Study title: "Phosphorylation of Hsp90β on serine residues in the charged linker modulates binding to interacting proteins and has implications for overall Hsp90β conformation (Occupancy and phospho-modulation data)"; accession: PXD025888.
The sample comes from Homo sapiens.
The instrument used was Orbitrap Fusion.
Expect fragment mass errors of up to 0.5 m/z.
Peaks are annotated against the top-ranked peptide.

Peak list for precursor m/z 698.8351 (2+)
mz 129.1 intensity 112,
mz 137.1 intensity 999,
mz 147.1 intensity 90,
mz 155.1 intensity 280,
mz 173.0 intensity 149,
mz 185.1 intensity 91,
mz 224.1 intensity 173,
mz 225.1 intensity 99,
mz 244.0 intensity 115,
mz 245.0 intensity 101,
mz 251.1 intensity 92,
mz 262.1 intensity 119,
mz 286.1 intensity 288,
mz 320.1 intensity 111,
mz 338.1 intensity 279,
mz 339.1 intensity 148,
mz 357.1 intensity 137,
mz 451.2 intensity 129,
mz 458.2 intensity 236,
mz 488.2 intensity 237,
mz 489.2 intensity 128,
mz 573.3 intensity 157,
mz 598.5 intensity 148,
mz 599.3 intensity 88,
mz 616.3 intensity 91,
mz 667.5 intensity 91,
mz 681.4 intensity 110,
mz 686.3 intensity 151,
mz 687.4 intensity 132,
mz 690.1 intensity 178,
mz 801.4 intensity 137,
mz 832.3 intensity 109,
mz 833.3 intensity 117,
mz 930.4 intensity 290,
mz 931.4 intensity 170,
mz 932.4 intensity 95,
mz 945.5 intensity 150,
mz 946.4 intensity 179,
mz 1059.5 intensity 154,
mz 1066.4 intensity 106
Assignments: {"155.1": "y1 +K(+8)", "286.1": "y2 +M", "357.1": "y3 +A", "458.2": "y4 +T", "573.3": "y5 +D", "686.3": "y6 +I", "801.4": "y7 +D", "930.4": "y8 +E", "1066.4": "y9 +K(+8)", "173.0": "b2 +GD", "244.0": "b3 +A", "137.1": "y1-H2O", "690.1": "precursor-H2O++", "931.4": "y8 iso1"}
Likeliest peptide: GDASK(+8)EDIDTAMK(+8)
Estimated confidence: firm, 99%
Modifications: a heavy SILAC label on K5 and a heavy SILAC label on K13
Formula: C43[13C]12H93N11[15N]4O24S
Calculated monoisotopic mass: 1395.6523 Da
Error: +2.4 ppm
Backbone bonds with an ion: 11 of 12
From protein: Hydroxyacyl-coenzyme A dehydrogenase, mitochondrial (HADH, Q16836)
Protein positions: 237-249
Protein's organism: Homo sapiens
Order taken from the database: G1-D2